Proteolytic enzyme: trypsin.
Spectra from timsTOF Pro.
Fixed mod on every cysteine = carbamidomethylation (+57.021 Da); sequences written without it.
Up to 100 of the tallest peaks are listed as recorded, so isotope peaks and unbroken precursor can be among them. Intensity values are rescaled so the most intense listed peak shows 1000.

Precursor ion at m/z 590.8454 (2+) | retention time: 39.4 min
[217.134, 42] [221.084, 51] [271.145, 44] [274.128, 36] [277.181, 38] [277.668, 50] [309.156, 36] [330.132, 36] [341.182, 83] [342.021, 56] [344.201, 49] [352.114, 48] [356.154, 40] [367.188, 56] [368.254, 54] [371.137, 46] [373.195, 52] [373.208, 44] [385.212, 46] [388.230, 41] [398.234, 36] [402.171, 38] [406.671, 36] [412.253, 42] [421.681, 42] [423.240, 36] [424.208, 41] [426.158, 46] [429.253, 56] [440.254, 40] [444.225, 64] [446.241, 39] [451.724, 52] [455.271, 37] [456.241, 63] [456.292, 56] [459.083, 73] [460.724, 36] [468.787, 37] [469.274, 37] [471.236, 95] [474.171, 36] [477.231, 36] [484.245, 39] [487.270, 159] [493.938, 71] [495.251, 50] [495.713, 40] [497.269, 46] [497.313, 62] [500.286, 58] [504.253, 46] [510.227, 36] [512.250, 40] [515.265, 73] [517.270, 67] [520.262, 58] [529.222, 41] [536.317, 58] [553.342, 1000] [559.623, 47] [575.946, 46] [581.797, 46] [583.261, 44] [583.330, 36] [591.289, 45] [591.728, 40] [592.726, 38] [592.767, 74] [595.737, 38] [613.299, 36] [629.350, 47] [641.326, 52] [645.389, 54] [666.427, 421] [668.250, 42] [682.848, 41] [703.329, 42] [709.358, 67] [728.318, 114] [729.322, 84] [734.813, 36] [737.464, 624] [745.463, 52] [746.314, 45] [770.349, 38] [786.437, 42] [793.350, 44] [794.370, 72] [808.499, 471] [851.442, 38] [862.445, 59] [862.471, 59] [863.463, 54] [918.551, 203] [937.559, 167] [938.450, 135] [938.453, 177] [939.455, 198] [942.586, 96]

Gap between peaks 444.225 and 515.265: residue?
Here the gap is 71.040, a match for alanine (A) with its residue mass of 71.037.

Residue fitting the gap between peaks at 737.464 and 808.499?
Observed difference: 71.035. Matching residue: alanine (A). Residue mass: 71.037.

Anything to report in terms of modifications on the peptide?
No, none.

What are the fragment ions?
ion	m/z
y4	456.292
y5 +P	553.342
y5^2+	277.181
y6 +L	666.427
y7 +A	737.464
y8 +A	808.499
y9^2+ +Q	468.787
b3 +MIQ	373.195
b4 +A	444.225
b5 +A	515.265
y5-17	536.317
a2	217.134
a5	487.270

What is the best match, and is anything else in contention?
MIQAALPPALR, 0.99

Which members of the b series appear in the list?
b3, b4 and b5.

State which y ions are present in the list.
y4, y5, y6, y7, y8 and y9.

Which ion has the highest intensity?
The peak at m/z 553.342 is assigned to y5, which represents the last 5 residues (PPALR), charge 1+.